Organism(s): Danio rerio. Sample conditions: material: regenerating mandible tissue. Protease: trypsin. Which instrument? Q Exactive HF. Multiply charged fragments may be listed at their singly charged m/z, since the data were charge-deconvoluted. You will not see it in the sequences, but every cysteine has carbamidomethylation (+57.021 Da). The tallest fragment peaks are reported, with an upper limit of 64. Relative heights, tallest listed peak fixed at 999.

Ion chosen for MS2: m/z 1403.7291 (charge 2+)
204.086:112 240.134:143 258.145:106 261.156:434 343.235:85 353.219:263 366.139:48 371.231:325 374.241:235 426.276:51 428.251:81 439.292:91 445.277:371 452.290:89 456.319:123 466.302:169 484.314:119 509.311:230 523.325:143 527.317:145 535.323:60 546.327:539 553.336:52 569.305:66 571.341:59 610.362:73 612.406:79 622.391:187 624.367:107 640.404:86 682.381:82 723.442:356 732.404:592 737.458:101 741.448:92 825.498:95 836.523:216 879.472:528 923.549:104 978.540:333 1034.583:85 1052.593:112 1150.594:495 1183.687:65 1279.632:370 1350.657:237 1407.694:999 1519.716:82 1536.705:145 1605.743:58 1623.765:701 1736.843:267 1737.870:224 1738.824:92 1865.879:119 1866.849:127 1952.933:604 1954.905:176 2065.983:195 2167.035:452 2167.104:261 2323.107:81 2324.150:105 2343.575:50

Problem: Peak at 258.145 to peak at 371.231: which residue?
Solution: The step is 113.086; leucine or isoleucine (L/I) has residue mass 113.084 and matches it.

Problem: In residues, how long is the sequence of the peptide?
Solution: It has 28 residues.

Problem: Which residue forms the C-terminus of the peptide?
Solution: Lysine, K.

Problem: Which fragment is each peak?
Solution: 261.156: y3, 374.241: y4, 445.277: y5, 546.327: y6, 732.404: y7, 879.472: y8, 978.540: y9, 1150.594: y11, 1279.632: y12, 1350.657: y13, 1407.694: y14, 1536.705: y15, 1623.765: y16, 1736.843: y17, 1865.879: y18, 1952.933: y19, 2065.983: y20, 2167.035: y21, 2323.107: y23, 258.145: b3, 371.231: b4, 484.314: b5, 640.404: b7, 741.448: b8, 1183.687: b12, 428.251: y5-NH3, 1519.716: y15-NH3, 1605.743: y16-H2O, 240.134: b3-H2O, 353.219: b4-H2O, 466.302: b5-H2O, 523.325: b6-H2O, 622.391: b7-H2O, 723.442: b8-H2O, 836.523: b9-H2O, 923.549: b10-H2O, 1052.593: b11-H2O, 343.235: a4, 456.319: a5, 612.406: a7

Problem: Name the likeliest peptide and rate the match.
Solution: LGSILGVTLSEISEGAEGDVFWTALGGK
Est. probability: 99%

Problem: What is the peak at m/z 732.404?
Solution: The peak at m/z 732.404 comes from y7, that is, the last 7 residues (WTALGGK), charge 1+.

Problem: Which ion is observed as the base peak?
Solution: mz=1407.694; ion=y14; description=the last 14 residues (GAEGDVFWTALGGK), charge 1+

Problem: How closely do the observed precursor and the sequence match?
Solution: m/z (calc) = 1403.7291; error = 0.0 ppm.